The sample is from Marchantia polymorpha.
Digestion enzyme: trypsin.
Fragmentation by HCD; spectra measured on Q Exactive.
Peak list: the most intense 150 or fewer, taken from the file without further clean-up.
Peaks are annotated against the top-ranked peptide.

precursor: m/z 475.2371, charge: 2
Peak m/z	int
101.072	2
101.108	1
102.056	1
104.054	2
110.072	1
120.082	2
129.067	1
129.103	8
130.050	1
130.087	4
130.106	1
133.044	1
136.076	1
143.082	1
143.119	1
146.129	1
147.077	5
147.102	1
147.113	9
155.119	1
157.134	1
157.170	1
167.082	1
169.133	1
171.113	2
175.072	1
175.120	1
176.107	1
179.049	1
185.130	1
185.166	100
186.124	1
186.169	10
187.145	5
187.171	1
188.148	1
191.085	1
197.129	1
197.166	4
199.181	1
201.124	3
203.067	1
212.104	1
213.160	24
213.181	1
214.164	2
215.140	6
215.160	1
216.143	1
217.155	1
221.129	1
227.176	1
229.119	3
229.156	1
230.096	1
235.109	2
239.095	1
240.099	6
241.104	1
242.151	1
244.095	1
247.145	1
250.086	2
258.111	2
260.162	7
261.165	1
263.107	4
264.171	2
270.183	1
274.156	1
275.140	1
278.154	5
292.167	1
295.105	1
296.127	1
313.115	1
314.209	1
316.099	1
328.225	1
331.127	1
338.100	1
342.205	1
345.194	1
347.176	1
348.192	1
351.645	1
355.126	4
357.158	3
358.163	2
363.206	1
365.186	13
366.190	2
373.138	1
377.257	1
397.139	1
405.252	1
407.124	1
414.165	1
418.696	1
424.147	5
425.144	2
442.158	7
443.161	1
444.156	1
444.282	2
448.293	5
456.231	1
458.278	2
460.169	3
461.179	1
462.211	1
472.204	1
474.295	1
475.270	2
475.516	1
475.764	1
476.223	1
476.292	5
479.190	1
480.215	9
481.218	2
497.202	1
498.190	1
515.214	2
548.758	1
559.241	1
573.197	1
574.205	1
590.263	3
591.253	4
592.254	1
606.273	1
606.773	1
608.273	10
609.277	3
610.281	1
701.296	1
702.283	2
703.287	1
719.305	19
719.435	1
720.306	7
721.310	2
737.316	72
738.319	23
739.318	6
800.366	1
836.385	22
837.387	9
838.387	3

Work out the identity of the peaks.
147.11 is y1; 278.15 is y2; 365.19 is y3; 480.22 is y4; 608.27 is y5; 737.32 is y6; 836.39 is y7; 418.70 is y7^2; 213.16 is b2; 342.21 is b3; 129.10 is y1-H2O; 130.09 is y1-NH3; 347.18 is y3-H2O; 590.26 is y5-H2O; 296.13 is y5-NH3^2; 719.31 is y6-H2O; 185.17 is a2; 314.21 is a3; 175.07 is int. DS-CO; 201.12 is int. VE-CO; 203.07 is int. DS; 229.12 is int. VE; 240.10 is int. EQ-H2O; 244.10 is int. QD; 258.11 is int. EQ; 313.12 is int. QDS-H2O; 331.13 is int. QDS; 355.13 is int. EQD-H2O; 373.14 is int. EQD; 460.17 is int. EQDS; 472.20 is int. VEQD; 101.07 is immonium Q; 101.11 is immonium K; 102.06 is immonium E; 104.05 is immonium M; 130.11 is y1-H2O isotope; 186.17 is a2 isotope; 187.17 is a2 2nd isotope; 214.16 is b2 isotope; 241.10 is int. EQ-H2O isotope; 366.19 is y3 isotope; 481.22 is y4 isotope; 609.28 is y5 isotope; 610.28 is y5 2nd isotope; 720.31 is y6-H2O isotope; 721.31 is y6-H2O 2nd isotope; 738.32 is y6 isotope; 739.32 is y6 2nd isotope; 837.39 is y7 isotope; 838.39 is y7 2nd isotope

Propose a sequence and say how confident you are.
LVEQDSMK (confidence 99%)

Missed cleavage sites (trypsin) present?
No.

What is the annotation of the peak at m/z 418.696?
m/z: 418.696 | Ion: y7^2 | Description: the last 7 residues (VEQDSMK), charge 2+

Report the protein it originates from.
CobQ/CobB/MinD/ParA nucleotide binding domain-containing protein (AXG93_4363s1030, A0A176W2N6), residues 402 to 409.

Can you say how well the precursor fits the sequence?
+1.1 ppm, based on a calculated m/z of 475.2366.